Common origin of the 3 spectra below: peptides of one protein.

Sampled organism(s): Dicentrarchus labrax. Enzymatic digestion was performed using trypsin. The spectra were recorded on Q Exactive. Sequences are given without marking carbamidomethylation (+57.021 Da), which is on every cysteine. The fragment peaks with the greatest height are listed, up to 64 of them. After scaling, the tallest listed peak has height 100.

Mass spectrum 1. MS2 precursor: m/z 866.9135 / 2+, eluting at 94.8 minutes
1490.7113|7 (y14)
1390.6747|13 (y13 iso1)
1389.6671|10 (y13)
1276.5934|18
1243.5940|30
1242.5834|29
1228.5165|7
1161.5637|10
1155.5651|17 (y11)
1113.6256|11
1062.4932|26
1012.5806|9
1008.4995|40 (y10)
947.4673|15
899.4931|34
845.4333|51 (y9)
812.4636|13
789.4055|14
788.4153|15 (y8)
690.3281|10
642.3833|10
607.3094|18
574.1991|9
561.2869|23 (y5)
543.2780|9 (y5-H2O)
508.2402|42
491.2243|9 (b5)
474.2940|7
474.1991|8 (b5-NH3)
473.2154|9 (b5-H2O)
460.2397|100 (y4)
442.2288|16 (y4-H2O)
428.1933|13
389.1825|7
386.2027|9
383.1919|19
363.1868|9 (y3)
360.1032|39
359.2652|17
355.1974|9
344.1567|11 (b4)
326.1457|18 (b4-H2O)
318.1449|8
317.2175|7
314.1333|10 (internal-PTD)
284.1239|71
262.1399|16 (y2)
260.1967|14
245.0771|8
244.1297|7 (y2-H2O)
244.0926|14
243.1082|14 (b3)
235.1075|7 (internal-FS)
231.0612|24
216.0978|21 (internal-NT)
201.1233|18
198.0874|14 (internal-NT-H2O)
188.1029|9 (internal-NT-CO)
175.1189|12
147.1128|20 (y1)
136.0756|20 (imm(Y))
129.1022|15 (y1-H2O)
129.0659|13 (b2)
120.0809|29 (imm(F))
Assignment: GANTFSFYGGGLTPTDK
Confidence in the match: 99%

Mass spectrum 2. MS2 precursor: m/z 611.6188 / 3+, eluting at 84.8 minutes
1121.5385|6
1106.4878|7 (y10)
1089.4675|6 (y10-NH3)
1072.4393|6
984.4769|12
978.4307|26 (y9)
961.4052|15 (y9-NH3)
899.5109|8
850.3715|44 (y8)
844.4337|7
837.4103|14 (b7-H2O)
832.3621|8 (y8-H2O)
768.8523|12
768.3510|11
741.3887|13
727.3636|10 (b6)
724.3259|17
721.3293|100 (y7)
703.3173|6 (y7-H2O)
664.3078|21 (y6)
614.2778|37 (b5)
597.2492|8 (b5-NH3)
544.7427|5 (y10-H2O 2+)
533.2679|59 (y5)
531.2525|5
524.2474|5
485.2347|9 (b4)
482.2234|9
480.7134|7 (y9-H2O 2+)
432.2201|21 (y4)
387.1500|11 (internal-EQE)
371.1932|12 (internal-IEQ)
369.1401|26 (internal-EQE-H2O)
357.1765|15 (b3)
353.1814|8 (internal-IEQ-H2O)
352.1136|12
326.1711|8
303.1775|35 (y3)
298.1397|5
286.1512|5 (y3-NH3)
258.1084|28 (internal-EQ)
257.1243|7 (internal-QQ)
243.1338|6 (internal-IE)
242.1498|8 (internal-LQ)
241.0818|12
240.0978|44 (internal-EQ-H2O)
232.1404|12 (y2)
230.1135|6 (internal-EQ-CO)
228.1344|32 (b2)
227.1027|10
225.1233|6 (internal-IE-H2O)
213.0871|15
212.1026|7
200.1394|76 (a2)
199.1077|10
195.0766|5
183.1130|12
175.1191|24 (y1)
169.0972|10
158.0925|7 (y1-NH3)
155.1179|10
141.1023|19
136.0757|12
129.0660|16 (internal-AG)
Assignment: NIEQELQQEGMTEAGR
Confidence in the match: 99%

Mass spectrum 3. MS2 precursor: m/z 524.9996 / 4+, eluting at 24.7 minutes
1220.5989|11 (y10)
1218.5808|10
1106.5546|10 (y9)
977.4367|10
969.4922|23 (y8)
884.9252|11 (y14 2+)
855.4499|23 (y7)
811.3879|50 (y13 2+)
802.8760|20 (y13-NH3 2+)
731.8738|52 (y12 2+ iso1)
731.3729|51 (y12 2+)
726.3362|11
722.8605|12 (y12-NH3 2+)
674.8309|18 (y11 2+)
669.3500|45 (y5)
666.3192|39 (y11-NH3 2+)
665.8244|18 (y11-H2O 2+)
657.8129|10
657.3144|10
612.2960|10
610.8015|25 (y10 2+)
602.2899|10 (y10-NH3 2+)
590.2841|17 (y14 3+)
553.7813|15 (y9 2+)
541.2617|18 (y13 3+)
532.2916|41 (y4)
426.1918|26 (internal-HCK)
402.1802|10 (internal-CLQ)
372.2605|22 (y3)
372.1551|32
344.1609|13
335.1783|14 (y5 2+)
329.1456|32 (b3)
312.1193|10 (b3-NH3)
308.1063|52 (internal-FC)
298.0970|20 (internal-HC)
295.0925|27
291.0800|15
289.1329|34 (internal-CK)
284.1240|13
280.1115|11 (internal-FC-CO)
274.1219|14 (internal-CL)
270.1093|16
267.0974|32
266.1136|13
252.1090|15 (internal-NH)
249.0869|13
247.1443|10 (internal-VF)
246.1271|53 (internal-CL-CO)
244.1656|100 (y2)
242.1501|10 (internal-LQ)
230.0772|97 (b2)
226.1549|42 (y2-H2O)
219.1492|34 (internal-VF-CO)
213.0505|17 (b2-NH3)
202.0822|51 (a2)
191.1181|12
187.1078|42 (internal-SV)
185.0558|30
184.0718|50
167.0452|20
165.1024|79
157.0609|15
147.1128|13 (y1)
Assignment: NDVFCLQNHNSVHCKPK
Confidence in the match: 99%

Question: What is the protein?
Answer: GDH/6PGL endoplasmic bifunctional protein (h6pd, A0A8P4G5N0).

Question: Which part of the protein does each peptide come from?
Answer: GANTFSFYGGGLTPTDK (61-77), NIEQELQQEGMTEAGR (128-143), NDVFCLQNHNSVHCKPK (380-396).

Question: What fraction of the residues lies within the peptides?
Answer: A total of 50 of 791 residues (6%).